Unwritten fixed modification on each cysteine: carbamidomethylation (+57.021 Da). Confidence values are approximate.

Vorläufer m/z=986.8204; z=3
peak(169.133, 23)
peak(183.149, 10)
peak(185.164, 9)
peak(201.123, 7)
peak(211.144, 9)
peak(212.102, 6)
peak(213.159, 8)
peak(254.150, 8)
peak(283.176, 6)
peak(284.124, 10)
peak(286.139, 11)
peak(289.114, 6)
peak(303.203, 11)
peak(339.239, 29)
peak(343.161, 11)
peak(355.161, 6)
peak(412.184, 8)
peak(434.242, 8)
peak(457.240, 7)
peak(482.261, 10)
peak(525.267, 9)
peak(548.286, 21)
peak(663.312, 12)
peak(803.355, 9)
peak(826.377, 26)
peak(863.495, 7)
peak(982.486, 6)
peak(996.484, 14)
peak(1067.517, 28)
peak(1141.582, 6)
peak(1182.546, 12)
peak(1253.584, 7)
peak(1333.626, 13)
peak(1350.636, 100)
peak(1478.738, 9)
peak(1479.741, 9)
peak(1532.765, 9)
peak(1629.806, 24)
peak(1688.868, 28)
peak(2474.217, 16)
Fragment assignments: y3 = 303.203; y4 = 434.242; y5 = 548.286; y6 = 663.312; y7 = 826.377; y9 = 996.484; y10 = 1067.517; y11 = 1182.546; y12 = 1253.584; y13 = 1350.636; y14 = 1478.738; y16 = 1688.868; y24 = 2474.217; b4 = 289.114; int. PL-CO = 183.149; int. PL = 211.144; int. GGP = 212.102; int. GPV = 254.150; int. GEP = 284.124; int. GLD = 286.139; int. PLK = 339.239; int. DIN = 343.161; int. PADA = 355.161; int. PADAG = 412.184; int. PVGLD = 482.261; int. PADAGI = 525.267; y14 iso1 = 1479.741
First choice: SSGGPVGLDINSGEPLKPADAGIYDNMGVK
Reliability: 90%
Modified residues: none; Chemical formula: C127H204N34O45S; Error: -1.6 ppm; Bonds covered: 14 of 29; From protein: T-complex protein 1 subunit zeta (g.21661, A0A1B6GDQ1); Position in protein: 312-341; Precursor neutral mass: 2957.439 Da; Stretches of unproven order: S1-G4, P5-V6, G7-E14, P15-L16, G22-I23, G28-K30

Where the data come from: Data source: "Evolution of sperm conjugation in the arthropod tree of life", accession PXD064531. The sample: organism: Cuerna striata; material: spermatostyles (pooled from several males); extract: SDS-PAGE gel slice, in-gel tryptic digest; fraction: gel slice 3. The sample was digested using trypsin. These spectra were measured on Orbitrap Fusion Lumos.